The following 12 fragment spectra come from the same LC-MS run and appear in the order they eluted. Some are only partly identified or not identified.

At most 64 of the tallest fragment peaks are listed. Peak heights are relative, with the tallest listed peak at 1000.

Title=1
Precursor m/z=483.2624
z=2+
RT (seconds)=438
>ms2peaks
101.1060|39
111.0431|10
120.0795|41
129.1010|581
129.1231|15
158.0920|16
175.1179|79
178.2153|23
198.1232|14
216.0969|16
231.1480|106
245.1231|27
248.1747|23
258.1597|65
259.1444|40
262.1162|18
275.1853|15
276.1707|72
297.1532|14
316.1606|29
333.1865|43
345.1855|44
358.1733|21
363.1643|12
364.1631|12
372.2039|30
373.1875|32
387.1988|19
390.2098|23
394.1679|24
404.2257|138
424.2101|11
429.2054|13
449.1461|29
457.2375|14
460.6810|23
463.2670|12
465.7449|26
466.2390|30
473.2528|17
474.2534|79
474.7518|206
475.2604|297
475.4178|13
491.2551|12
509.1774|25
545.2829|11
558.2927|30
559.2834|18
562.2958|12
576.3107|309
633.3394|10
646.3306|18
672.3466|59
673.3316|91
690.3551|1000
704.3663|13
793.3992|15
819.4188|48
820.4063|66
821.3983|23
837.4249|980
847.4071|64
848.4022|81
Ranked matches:
- KFNTAAASR [0.99]
Modifications: none
Calculated mass: 964.5090 Da
Stretches of unproven order: none
Labelled peaks: 175.1179 -> y1+; 333.1865 -> y3+; 404.2257 -> y4+; 475.2604 -> y5+; 576.3107 -> y6+; 690.3551 -> y7+; 837.4249 -> y8+; 276.1707 -> b2+; 390.2098 -> b3+; 491.2551 -> b4+; 562.2958 -> b5+; 633.3394 -> b6+; 704.3663 -> b7+; 158.0920 -> y1-NH3+; 245.1231 -> y2-NH3+; 316.1606 -> y3-NH3+; 387.1988 -> y4-NH3+; 558.2927 -> y6-H2O+; 559.2834 -> y6-NH3+; 672.3466 -> y7-H2O+; 673.3316 -> y7-NH3+; 819.4188 -> y8-H2O+; 820.4063 -> y8-NH3+; 258.1597 -> b2-H2O+; 259.1444 -> b2-NH3+; 372.2039 -> b3-H2O+; 373.1875 -> b3-NH3+; 473.2528 -> b4-H2O+; 101.1060 -> a1+; 248.1747 -> a2+; 463.2670 -> a4+; 474.2534 -> precursor-H2O++; 474.7518 -> precursor-NH3++; 216.0969 -> internal NT; 262.1162 -> internal FN; 358.1733 -> internal NTAA; 363.1643 -> internal FNT; 120.0795 -> immonium F

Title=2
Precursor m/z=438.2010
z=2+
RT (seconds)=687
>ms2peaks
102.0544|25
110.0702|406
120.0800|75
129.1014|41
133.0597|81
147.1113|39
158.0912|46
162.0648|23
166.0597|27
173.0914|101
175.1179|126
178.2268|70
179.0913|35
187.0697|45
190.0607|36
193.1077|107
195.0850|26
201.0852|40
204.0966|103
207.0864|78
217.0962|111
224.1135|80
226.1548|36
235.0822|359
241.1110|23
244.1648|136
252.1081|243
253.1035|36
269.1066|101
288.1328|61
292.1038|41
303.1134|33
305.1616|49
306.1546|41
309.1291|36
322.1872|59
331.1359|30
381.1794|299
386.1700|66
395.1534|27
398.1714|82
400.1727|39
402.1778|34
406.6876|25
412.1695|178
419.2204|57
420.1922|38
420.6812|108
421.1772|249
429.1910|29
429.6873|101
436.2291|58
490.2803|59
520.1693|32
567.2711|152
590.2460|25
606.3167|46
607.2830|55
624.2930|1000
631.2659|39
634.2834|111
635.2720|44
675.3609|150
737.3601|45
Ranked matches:
- NHGMNFR [0.99]
Modifications: none
Calculated mass: 874.3868 Da
Stretches of unproven order: none
Labelled peaks: 175.1179 -> y1+; 322.1872 -> y2+; 436.2291 -> y3+; 567.2711 -> y4+; 624.2930 -> y5+; 381.1794 -> y6++; 252.1081 -> b2+; 309.1291 -> b3+; 158.0912 -> y1-NH3+; 305.1616 -> y2-NH3+; 235.0822 -> b2-NH3+; 292.1038 -> b3-NH3+; 224.1135 -> a2+; 429.1910 -> precursor-H2O++; 429.6873 -> precursor-NH3++; 303.1134 -> internal GMN; 110.0702 -> immonium H; 120.0800 -> immonium F

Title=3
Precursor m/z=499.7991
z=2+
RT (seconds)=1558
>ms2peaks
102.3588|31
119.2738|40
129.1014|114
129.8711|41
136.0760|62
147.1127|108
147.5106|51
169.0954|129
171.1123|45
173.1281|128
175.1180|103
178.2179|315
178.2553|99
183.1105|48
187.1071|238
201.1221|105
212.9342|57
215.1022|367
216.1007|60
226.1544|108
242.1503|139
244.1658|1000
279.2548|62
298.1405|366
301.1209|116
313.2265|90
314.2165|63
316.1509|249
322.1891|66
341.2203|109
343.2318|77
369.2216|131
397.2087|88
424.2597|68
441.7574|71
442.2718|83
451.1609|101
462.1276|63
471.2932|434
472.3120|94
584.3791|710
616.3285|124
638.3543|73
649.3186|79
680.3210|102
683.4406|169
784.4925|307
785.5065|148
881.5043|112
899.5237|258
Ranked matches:
- VDTVIGAVPK [0.99]
Modifications: none
Calculated mass: 997.5808 Da
Protein: Thioredoxin (trxA, P50254)
Stretches of unproven order: G6-A7
Labelled peaks: 147.1127 -> y1+; 244.1658 -> y2+; 343.2318 -> y3+; 471.2932 -> y5+; 584.3791 -> y6+; 683.4406 -> y7+; 784.4925 -> y8+; 899.5237 -> y9+; 215.1022 -> b2+; 316.1509 -> b3+; 129.1014 -> y1-H2O+; 226.1544 -> y2-H2O+; 881.5043 -> y9-H2O+; 298.1405 -> b3-H2O+; 397.2087 -> b4-H2O+; 638.3543 -> b7-H2O+; 187.1071 -> a2+; 171.1123 -> internal IG; 173.1281 -> internal TV-CO; 201.1221 -> internal TV; 242.1503 -> internal IGA; 341.2203 -> internal VIGA

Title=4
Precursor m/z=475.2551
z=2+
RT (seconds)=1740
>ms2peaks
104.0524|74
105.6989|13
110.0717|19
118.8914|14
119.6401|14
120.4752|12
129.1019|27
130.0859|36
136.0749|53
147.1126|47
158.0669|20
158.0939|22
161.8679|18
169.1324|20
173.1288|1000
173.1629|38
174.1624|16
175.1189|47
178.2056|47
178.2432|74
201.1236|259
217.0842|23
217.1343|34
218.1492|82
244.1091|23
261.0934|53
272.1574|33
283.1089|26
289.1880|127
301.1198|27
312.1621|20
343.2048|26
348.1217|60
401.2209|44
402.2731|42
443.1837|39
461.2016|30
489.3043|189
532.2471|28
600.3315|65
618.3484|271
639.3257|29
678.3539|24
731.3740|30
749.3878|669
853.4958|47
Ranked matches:
- SLMESLAAK [0.99]
Modifications: none
Calculated mass: 948.4950 Da
Protein: Uncharacterized protein (I4F81_006970, A0ACC3C2P7)
Stretches of unproven order: S1-L2
Labelled peaks: 147.1126 -> y1+; 218.1492 -> y2+; 289.1880 -> y3+; 402.2731 -> y4+; 489.3043 -> y5+; 618.3484 -> y6+; 749.3878 -> y7+; 201.1236 -> b2+; 461.2016 -> b4+; 129.1019 -> y1-H2O+; 130.0859 -> y1-NH3+; 272.1574 -> y3-NH3+; 600.3315 -> y6-H2O+; 731.3740 -> y7-H2O+; 173.1288 -> a2+; 217.0842 -> internal ES; 261.0934 -> internal ME; 348.1217 -> internal MES; 104.0524 -> immonium M

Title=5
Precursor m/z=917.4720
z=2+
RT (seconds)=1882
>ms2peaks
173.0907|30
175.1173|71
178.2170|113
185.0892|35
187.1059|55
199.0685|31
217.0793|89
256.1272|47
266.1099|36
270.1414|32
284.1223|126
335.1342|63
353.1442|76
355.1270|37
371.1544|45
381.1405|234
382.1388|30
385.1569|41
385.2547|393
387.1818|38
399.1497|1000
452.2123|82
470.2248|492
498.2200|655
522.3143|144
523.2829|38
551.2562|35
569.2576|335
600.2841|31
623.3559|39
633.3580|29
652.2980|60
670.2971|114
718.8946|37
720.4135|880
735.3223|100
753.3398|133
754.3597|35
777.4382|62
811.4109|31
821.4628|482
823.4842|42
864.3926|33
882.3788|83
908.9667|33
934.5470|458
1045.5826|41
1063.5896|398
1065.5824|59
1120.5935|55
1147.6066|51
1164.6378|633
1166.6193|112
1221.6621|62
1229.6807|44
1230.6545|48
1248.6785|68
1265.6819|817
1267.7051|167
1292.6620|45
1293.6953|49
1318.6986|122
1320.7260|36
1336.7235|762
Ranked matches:
- [Gln->pyro-Glu]-QATDVATTELTPTHPIR [0.99]
Modifications: cyclisation to pyroglutamate on the N-terminus
Calculated mass: 1832.9268 Da
Stretches of unproven order: Q1-T3, P15-I16
Labelled peaks: 175.1173 -> y1+; 385.2547 -> y3+; 522.3143 -> y4+; 623.3559 -> y5+; 720.4135 -> y6+; 821.4628 -> y7+; 934.5470 -> y8+; 1063.5896 -> y9+; 1164.6378 -> y10+; 1265.6819 -> y11+; 1336.7235 -> y12+; 284.1223 -> b3+; 399.1497 -> b4+; 498.2200 -> b5+; 569.2576 -> b6+; 670.2971 -> b7+; 1045.5826 -> y9-H2O+; 1147.6066 -> y10-NH3+; 1318.6986 -> y12-H2O+; 266.1099 -> b3-H2O+; 381.1405 -> b4-H2O+; 652.2980 -> b7-H2O+; 753.3398 -> b8-H2O+; 882.3788 -> b9-H2O+; 256.1272 -> a3+; 371.1544 -> a4+; 470.2248 -> a5+; 908.9667 -> precursor-NH3++; 173.0907 -> internal AT

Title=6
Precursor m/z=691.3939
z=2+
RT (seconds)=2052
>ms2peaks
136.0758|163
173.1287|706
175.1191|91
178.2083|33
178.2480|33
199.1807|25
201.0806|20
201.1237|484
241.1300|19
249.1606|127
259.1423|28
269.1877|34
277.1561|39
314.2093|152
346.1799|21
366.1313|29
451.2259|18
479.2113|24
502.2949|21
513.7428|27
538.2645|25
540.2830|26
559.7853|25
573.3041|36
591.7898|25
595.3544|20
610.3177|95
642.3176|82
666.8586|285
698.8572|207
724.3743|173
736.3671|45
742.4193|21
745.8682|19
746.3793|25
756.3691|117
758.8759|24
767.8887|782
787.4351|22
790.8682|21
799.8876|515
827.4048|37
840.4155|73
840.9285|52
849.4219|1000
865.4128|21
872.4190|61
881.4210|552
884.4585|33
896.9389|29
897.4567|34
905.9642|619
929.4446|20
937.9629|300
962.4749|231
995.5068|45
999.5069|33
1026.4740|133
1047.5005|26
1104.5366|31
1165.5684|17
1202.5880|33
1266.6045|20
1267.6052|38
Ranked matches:
- LLRPDVADDVLR [0.90]
Modifications: none
Calculated mass: 1380.7725 Da
Protein: Uncharacterized protein (I4F81_001592, A0ACC3BN27)
Stretches of unproven order: L1-R3, P4-D5, V6-D8, V10-L11
Labelled peaks: 175.1191 -> y1+; 502.2949 -> y4+; 787.4351 -> y7+; 999.5069 -> y9+; 595.3544 -> b5+; 995.5068 -> b9+; 884.4585 -> y8-H2O+; 199.1807 -> a2+

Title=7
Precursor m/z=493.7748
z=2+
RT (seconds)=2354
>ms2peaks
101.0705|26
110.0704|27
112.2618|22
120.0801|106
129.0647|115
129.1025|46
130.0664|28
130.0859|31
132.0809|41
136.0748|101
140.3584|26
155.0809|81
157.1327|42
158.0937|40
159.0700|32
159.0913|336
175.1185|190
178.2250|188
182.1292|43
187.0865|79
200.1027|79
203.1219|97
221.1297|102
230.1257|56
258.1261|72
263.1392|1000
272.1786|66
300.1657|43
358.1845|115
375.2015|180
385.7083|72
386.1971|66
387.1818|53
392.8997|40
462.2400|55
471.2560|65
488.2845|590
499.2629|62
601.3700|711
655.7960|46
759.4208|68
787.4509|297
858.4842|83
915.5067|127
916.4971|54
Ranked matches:
- AGAWLLAER [0.99]
Modifications: none
Calculated mass: 985.5345 Da
Protein: Uncharacterized protein (I4F81_005778, A0ACC3C092)
Stretches of unproven order: A7-E8
Labelled peaks: 175.1185 -> y1+; 375.2015 -> y3+; 488.2845 -> y4+; 601.3700 -> y5+; 787.4509 -> y6+; 858.4842 -> y7+; 915.5067 -> y8+; 129.0647 -> b2+; 200.1027 -> b3+; 499.2629 -> b5+; 158.0937 -> y1-NH3+; 471.2560 -> y4-NH3+; 385.7083 -> y6-NH3++; 101.0705 -> a2+; 258.1261 -> internal AW; 159.0913 -> immonium W; 130.0664 -> b2+ isotope

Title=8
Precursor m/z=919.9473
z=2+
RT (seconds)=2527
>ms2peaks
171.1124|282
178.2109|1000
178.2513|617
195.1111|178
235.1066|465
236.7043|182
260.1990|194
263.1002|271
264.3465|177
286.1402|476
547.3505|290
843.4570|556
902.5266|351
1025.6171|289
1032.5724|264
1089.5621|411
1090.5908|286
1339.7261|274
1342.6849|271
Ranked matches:
- GIDFDDSGPQLM[Oxidation]TSVIK [0.90]
Modifications: oxidation on M12
Calculated mass: 1837.8768 Da
Stretches of unproven order: G1-I2, F4-G8, P9-M12, T13-V15, I16-K17
Labelled peaks: 260.1990 -> y2+; 547.3505 -> y5+; 1032.5724 -> y9+; 171.1124 -> b2+; 286.1402 -> b3+; 1342.6849 -> y13-CH4SO+

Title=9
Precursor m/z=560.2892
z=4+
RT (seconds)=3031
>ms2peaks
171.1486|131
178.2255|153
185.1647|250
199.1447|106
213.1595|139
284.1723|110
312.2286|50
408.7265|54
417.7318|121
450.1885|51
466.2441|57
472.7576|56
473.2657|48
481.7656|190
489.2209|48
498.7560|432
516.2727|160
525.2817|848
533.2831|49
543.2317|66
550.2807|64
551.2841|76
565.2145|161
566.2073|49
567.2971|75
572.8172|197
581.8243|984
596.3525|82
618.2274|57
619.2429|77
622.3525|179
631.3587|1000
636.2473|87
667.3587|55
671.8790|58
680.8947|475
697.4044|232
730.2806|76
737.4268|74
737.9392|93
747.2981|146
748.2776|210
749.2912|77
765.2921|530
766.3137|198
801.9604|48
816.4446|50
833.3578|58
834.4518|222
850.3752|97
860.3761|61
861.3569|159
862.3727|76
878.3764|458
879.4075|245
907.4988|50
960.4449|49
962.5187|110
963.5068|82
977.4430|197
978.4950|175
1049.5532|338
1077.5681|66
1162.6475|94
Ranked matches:
- MGFNDAEIVVLSGAHTLGAAHK [0.99]
Modifications: none
Calculated mass: 2237.1263 Da
Stretches of unproven order: M1-N4, G13-A14, L17-A20, H21-K22
Labelled peaks: 284.1723 -> y2+; 596.3525 -> y6+; 697.4044 -> y7+; 834.4518 -> y8+; 417.7318 -> y8++; 962.5187 -> y10+; 481.7656 -> y10++; 1049.5532 -> y11+; 525.2817 -> y11++; 1162.6475 -> y12+; 581.8243 -> y12++; 631.3587 -> y13++; 680.8947 -> y14++; 737.4268 -> y15++; 801.9604 -> y16++; 450.1885 -> b4+; 565.2145 -> b5+; 636.2473 -> b6+; 765.2921 -> b7+; 878.3764 -> b8+; 977.4430 -> b9+; 466.2441 -> y5-NH3+; 816.4446 -> y8-H2O+; 408.7265 -> y8-H2O++; 472.7576 -> y10-H2O++; 516.2727 -> y11-H2O++; 572.8172 -> y12-H2O++; 622.3525 -> y13-H2O++; 671.8790 -> y14-H2O++; 618.2274 -> b6-H2O+; 748.2776 -> b7-NH3+; 860.3761 -> b8-H2O+; 861.3569 -> b8-NH3+; 171.1486 -> internal VV-CO; 185.1647 -> internal IV-CO; 199.1447 -> internal VV; 213.1595 -> internal IV; 312.2286 -> internal IVV

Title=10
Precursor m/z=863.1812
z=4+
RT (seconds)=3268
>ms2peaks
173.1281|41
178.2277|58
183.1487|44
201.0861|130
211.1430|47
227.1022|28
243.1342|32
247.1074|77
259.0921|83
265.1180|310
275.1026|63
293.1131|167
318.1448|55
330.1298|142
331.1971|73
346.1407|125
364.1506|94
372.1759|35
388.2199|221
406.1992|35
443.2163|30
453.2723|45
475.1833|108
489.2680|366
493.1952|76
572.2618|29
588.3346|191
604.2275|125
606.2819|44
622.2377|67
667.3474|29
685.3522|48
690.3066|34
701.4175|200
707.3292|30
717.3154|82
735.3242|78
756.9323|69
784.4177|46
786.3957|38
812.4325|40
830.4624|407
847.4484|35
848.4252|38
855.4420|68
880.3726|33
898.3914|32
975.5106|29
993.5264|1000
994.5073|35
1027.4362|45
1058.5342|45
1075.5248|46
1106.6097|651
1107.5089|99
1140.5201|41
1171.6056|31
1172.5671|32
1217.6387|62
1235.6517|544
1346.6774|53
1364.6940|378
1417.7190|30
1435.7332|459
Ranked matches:
- TVQDAGLVPIIEPEILM[Oxidation]DGDHDIDTTAAVQEK [0.60]
Labelled peaks: 847.4484 -> y8+; 443.2163 -> y12+++; 1107.5089 -> y20++; 572.2618 -> b6+; 685.3522 -> b7+; 784.4177 -> b8+; 1058.5342 -> y10-NH3+; 1172.5671 -> y11-H2O+; 667.3474 -> b7-H2O+; 173.1281 -> a2+

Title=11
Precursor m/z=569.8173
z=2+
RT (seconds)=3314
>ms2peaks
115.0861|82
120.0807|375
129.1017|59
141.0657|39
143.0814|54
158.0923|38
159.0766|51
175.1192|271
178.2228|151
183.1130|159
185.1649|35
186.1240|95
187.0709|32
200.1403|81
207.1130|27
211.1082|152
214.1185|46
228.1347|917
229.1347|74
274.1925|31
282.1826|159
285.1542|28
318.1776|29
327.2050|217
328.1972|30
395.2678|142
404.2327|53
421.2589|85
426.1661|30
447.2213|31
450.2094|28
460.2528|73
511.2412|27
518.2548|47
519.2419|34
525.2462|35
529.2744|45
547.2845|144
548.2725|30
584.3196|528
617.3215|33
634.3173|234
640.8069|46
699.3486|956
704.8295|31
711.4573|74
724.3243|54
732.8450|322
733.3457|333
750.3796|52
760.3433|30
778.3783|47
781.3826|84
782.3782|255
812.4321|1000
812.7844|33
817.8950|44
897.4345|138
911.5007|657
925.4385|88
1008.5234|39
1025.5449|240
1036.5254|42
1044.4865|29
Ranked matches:
- LNVIDYFVR [0.99]
Modifications: none
Calculated mass: 1137.6182 Da
Protein: Uncharacterized protein (I4F81_011927, A0ACC3CI49)
Stretches of unproven order: F7-V8
Labelled peaks: 175.1192 -> y1+; 421.2589 -> y3+; 584.3196 -> y4+; 699.3486 -> y5+; 812.4321 -> y6+; 911.5007 -> y7+; 1025.5449 -> y8+; 228.1347 -> b2+; 327.2050 -> b3+; 158.0923 -> y1-NH3+; 404.2327 -> y3-NH3+; 1008.5234 -> y8-NH3+; 211.1082 -> b2-NH3+; 200.1403 -> a2+; 186.1240 -> internal NV-CO; 214.1185 -> internal NV; 426.1661 -> internal DYF; 120.0807 -> immonium F

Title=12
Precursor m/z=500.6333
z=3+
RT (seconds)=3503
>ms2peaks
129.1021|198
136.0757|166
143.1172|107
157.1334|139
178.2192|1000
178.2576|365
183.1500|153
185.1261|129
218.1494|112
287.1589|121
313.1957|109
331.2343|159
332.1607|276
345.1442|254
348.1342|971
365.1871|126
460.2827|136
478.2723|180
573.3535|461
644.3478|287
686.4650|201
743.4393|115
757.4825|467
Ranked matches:
- IAQPYAVALLELAK [0.99]
Modifications: none
Calculated mass: 1498.8759 Da
Protein: ATP synthase subunit delta, chloroplastic (atpD, M9PRZ7)
Stretches of unproven order: I1-A2, Q3-A6, A8-L9, A13-K14
Labelled peaks: 218.1494 -> y2+; 331.2343 -> y3+; 460.2827 -> y4+; 573.3535 -> y5+; 757.4825 -> y7+; 185.1261 -> b2+; 644.3478 -> b6+; 129.1021 -> y1-H2O+; 157.1334 -> a2+; 332.1607 -> internal PYA; 136.0757 -> immonium Y

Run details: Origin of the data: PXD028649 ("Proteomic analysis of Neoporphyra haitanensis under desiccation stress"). This one is from Pyropia haitanensis. Conditions of this sample: material: thalli; treatment: desiccation to 5% relative water content. Digestion: trypsin. Recorded with HCD fragmentation (instrument: Orbitrap Fusion Lumos).